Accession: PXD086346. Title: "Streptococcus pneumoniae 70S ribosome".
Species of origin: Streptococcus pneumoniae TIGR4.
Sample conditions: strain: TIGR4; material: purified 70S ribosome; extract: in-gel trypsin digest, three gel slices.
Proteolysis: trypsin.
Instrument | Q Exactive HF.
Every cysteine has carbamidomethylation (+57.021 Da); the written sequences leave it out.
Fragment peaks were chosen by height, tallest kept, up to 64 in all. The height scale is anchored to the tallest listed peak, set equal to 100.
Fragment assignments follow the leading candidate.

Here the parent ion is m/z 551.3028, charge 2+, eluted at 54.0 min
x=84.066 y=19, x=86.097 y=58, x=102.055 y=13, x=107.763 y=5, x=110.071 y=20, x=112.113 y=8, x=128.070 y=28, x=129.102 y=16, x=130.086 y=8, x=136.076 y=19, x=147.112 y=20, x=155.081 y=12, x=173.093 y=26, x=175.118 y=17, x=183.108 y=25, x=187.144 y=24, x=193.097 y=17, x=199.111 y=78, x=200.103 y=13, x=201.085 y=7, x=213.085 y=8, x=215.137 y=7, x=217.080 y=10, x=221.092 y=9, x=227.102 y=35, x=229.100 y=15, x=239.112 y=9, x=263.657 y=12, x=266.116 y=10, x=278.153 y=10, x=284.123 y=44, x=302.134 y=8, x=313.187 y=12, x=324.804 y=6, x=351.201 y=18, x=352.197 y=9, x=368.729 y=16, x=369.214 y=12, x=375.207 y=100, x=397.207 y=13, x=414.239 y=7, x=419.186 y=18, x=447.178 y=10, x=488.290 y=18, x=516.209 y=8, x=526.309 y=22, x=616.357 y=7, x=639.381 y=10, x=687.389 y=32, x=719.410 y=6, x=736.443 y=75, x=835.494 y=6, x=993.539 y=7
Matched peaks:
mz,ion
86.097,L/I immonium
102.055,a1
129.102,y1-H2O
130.086,y1-NH3
147.112,y1
173.093,a2
201.085,b2
278.153,y2
284.123,b3-H2O
302.134,b3
313.187,LAQ internal
375.207,y3
397.207,b4-H2O
488.290,y4
616.357,y5
687.389,y6
Ranked matches:
1. EATLAQIPMK | confident
Modified residues: none; Elemental formula: C48H84N12O15S; Theoretical neutral mass: 1100.5900 Da; Error: +1.0 ppm; Protein: 3-oxoacyl-[acyl-carrier-protein] reductase (fabG, A0A0H2UNR2); Taxon: Streptococcus pneumoniae; Observed mass: 1100.591 Da; Stretches of unproven order: E1-A2